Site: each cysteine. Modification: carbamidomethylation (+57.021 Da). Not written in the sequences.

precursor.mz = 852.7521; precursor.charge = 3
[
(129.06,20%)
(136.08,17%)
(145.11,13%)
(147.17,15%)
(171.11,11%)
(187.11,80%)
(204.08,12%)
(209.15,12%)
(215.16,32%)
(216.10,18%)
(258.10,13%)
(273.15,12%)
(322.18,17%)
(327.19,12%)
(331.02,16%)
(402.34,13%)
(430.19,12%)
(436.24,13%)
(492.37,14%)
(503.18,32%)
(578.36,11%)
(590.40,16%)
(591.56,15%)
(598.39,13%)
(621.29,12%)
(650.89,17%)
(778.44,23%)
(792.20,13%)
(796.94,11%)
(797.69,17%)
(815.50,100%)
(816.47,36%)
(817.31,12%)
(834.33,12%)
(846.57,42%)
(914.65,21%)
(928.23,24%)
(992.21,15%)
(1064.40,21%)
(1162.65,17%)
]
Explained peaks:
| m/z | ion |
|---|---|
| 147.17 | y1 |
| 590.40 | y6 |
| 815.50 | y8 |
| 914.65 | y9 |
| 796.94 | y16++ |
| 846.57 | y17++ |
| 928.23 | y18++ |
| 992.21 | y20++ |
| 1064.40 | y22++ |
| 215.16 | b2 |
| 430.19 | b5 |
| 129.06 | y1-H2O |
| 187.11 | a2 |
| 1162.65 | y11-NH3 or y25-H2O++ |
| 136.08 | imm(Y) |
| 816.47 | y8 isotope |
Best match: DVSGAGSGAYVGGEGIQHVPQGSDLAK
Posterior probability: 0.90
Next best: none
Molecular formula: C108H170N32O40
Theoretical neutral mass: 2555.2252 Da
Matched intensity: 57%

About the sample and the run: The sample comes from Sus scrofa domesticus. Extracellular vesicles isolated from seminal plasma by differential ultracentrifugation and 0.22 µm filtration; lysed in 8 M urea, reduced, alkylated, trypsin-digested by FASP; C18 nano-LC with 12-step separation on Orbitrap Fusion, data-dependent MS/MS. Sample conditions: strain: Yorkshire; material: seminal plasma extracellular vesicles; extract: ultracentrifugation-isolated vesicles, urea lysis, FASP trypsin digest. The protease here was trypsin. Precursors were fragmented using HCD; instrument: Orbitrap Fusion. Fragment tolerance: 0.5 m/z.